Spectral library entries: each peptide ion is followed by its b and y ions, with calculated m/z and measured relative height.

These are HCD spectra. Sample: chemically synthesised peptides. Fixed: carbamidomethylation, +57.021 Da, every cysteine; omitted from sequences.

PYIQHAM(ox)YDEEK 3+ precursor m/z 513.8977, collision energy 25
(147.113 8) y1 | (261.123 18) b2 | (276.155 20) y2 | (320.166 10) b5 2+ | (355.685 8) b6 2+ |
(374.207 2) b3 | (405.198 5) y3 | (429.202 5) b7 2+ | (451.184 5) y7 2+ | (502.266 5) b4 |
(519.714 12) y8 2+ | (520.225 5) y4 | (568.247 25) b9 2+ | (583.743 12) y9 2+ | (632.769 27) b10 2+ |
(639.325 5) b5 | (640.285 80) y10 2+ | (683.288 8) y5 | (697.290 10) b11 2+ | (721.816 100) y11 2+ |
(830.324 8) y6 | (901.361 8) y7 | (1038.420 10) y8

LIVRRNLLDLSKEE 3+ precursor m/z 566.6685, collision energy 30
(148.060 36) y1 | (227.175 3) b2 | (277.103 9) y2 | (405.198 6) y3 | (547.346 76) b9 2+ |
(603.888 18) b10 2+ | (605.314 6) y5 | (647.404 52) b11 2+ | (711.451 100) b12 2+ | (720.341 3) y6 |
(775.972 18) b13 2+

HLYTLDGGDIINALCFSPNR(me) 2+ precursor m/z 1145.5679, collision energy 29
(251.150 100) b2 | (414.214 19) b3 | (515.261 14) b4 | (628.345 10) b5 | (743.372 54) b6 |
(794.361 34) y6 | (972.442 32) b9 | (978.483 10) y8 | (1085.526 13) b10 | (1092.526 41) y9 |
(1198.610 14) b11 | (1205.609 18) y10 | (1318.694 14) y11 | (1547.763 50) y14 | (1662.790 41) y15

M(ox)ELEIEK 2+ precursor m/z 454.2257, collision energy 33
(147.113 100) y1 | (276.155 38) y2 | (277.085 21) b2 | (389.239 35) y3 | (390.169 17) b3 |
(518.282 45) y4 | (519.212 8) b4 | (631.366 54) y5 | (760.409 16) y6